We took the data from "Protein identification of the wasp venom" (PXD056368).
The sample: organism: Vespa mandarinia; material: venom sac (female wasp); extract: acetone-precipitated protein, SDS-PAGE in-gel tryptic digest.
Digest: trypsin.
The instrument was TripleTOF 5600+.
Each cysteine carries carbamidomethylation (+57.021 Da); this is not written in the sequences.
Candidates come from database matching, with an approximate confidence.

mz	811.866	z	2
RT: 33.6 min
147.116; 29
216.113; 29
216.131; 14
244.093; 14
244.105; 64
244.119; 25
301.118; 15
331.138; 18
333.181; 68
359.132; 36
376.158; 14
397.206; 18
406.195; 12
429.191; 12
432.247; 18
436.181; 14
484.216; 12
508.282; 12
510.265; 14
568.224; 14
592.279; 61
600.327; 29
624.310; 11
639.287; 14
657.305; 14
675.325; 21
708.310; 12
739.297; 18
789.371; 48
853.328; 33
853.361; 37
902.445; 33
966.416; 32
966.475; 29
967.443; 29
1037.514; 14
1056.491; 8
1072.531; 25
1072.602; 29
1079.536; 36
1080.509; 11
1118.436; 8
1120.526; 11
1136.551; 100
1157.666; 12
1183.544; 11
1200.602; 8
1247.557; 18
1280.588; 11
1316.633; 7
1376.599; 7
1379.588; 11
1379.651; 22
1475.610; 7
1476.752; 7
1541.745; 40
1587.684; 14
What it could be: {"GWDQGLLNM[+15.9949]CVGEK": "99%"}
Backbone bonds with an ion: 11 of 13
Precursor neutral mass: 1621.717 Da
Stretches of unproven order: G1-W2, G12-E13
Assigned peaks:
147.116; 29 y1
216.113; 29 a2
216.131; 14 unknown
244.093; 14 int. DQ
244.105; 64 b2
244.119; 25 unknown
301.118; 15 int. DQG
331.138; 18 a3
333.181; 68 y3
359.132; 36 b3
376.158; 14 unknown
397.206; 18 unknown
406.195; 12 unknown
429.191; 12 unknown
432.247; 18 y4
436.181; 14 unknown
484.216; 12 unknown
508.282; 12 unknown
510.265; 14 unknown
568.224; 14 unknown
592.279; 61 y5
600.327; 29 unknown
624.310; 11 unknown
639.287; 14 b6-H2O
657.305; 14 b6
675.325; 21 unknown
708.310; 12 unknown
739.297; 18 y6
789.371; 48 unknown
853.328; 33 unknown
853.361; 37 y7
902.445; 33 y8-CH4SO
966.416; 32 unknown
966.475; 29 unknown
967.443; 29 unknown
1037.514; 14 unknown
1056.491; 8 unknown
1072.531; 25 unknown
1072.602; 29 unknown
1079.536; 36 y9
1080.509; 11 unknown
1118.436; 8 unknown
1120.526; 11 unknown
1136.551; 100 y10
1157.666; 12 unknown
1183.544; 11 unknown
1200.602; 8 unknown
1247.557; 18 y11-NH3
1280.588; 11 unknown
1316.633; 7 unknown
1376.599; 7 unknown
1379.588; 11 unknown
1379.651; 22 y12
1475.610; 7 unknown
1476.752; 7 unknown
1541.745; 40 unknown
1587.684; 14 unknown